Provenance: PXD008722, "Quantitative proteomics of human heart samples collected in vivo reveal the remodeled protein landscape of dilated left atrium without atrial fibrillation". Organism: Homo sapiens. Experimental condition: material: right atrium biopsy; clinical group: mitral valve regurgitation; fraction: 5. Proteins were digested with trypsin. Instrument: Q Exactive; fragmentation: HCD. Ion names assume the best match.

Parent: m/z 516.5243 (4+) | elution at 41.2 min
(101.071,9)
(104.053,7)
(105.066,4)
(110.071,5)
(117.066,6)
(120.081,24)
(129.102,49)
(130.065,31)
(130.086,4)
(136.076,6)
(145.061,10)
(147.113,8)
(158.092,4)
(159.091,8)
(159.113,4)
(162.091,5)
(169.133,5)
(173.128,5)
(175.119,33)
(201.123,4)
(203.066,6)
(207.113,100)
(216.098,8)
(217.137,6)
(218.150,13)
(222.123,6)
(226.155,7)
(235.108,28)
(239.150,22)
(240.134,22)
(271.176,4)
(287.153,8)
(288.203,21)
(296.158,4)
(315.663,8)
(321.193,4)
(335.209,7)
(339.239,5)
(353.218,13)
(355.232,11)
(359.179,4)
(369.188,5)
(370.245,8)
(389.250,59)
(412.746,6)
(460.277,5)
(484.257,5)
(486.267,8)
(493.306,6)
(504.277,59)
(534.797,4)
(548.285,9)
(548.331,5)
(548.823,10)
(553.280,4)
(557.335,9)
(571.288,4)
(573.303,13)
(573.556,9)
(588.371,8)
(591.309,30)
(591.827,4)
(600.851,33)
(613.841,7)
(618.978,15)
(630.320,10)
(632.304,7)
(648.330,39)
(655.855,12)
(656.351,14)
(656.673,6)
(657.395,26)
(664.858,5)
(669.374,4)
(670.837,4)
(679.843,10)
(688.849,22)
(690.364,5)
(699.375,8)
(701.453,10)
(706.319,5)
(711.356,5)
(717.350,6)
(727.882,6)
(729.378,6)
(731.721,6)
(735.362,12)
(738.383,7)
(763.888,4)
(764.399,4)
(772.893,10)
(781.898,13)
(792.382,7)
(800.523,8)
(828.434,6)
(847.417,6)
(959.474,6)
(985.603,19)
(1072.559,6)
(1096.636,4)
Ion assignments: y1 +R (175.119) | y2 +L (288.203) | y3 +T (389.250) | y4 +D (504.277) | y5 +S (591.309) | y5++ (296.158) | y6 +G (648.330) | y7 +S (735.362) | y8 +G (792.382) | y11++ +REW (632.304) | y12++ +I (688.849) | y13++ +V (738.383) | y14++ +S (781.898) | y15++ +M (847.417) | b3 +QKI (370.245) | b11++ (664.858) | b17+++ (630.320) | y1-NH3 (158.092) | y2-NH3 (271.176) | y4-H2O (486.267) | y5-H2O (573.303) | y5-H2O++ (287.153) | y6-H2O++ (315.663) | y7-H2O (717.350) | y7-H2O++ (359.179) | y12-H2O++ (679.843) | y13-H2O++ (729.378) | y14-H2O++ (772.893) | b2-H2O (239.150) | b2-NH3 (240.134) | b2-H2O++ (120.081) | b3-NH3 (353.218) | b4-NH3 (484.257) | b5-NH3 (571.288) | b6-H2O (669.374) | b9-NH3++ (534.797) | b11-H2O++ (655.855) | b11-NH3++ (656.351) | b12-H2O++ (699.375) | b13-H2O++ (727.882) | a1 (101.071) | GS-CO internal (117.066) | GS internal (145.061) | SD internal (203.066) | Imm-M (104.053) | Imm-W (159.091)
Best candidate: QKIMSVIREWGSGSDTLR
How sure: 0.99
Chemical formula: C88H147N27O28S; Theoretical neutral mass: 2062.0630 Da; Mass error: +2.5 ppm; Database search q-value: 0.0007; Source protein: Sarcoplasmic/endoplasmic reticulum calcium ATPase 2 (ATP2A2, P16615); Measured neutral mass: 2062.068 Da
Looks chimeric with: SFLSQGQVLKLEAK [z=3] - y1 (147.113) | y2 (218.150) | b2 (235.108) | y4 (460.277) | y5 (588.371) | y6 (701.453) | y7 (800.523) | y9 (985.603)